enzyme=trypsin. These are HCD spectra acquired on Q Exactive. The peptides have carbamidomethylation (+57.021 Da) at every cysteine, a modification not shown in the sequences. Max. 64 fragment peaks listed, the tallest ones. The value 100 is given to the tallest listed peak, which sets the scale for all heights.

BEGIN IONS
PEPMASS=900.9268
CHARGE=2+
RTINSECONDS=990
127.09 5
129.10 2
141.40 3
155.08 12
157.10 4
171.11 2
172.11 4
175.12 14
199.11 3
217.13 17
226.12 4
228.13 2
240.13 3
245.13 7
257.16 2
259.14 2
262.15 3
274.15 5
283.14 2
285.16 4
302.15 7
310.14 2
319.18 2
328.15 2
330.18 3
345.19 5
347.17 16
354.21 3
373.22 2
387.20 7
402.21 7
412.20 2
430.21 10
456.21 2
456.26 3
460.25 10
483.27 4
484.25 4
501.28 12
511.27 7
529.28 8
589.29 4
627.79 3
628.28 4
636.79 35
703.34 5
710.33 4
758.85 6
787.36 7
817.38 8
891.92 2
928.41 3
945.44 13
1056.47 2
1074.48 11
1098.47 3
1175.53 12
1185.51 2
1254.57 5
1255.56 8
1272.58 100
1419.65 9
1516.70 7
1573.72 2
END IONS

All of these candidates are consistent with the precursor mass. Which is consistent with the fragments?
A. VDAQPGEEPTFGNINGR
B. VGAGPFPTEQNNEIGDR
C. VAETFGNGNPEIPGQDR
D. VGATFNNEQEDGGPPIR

Option B. A count of matched b and y ions gives 1 for A, 21 for B, 2 for C and 5 for D.

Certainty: very high
Assigned peaks:
GP-CO internal: 127.09
a2: 129.10
GP internal: 155.08
b2: 157.10
IG internal: 171.11
y1: 175.12
PT internal: 199.11
PF-CO internal: 217.13
AGP internal: 226.12
b3: 228.13
PF internal: 245.13
a4: 257.16
GAGP internal: 283.14
b4: 285.16
GPF internal: 302.15
PTE-H2O internal: 310.14
PTE internal: 328.15
y3: 347.17
PTEQ internal: 456.21
y4: 460.25
a6: 501.28
b6-H2O: 511.27
b6: 529.28
y5: 589.29
y11-H2O++: 627.79
y11-NH3++: 628.28
y11++: 636.79
y6: 703.34
y12++: 710.33
y13++: 758.85
y14++: 787.36
y7: 817.38
parent-H2O++: 891.92
y8-NH3: 928.41
y8: 945.44
y9-H2O: 1056.47
y9: 1074.48
y10: 1175.53
y11-H2O: 1254.57
y11-NH3: 1255.56
y11: 1272.58
y12: 1419.65
y13: 1516.70
y14: 1573.72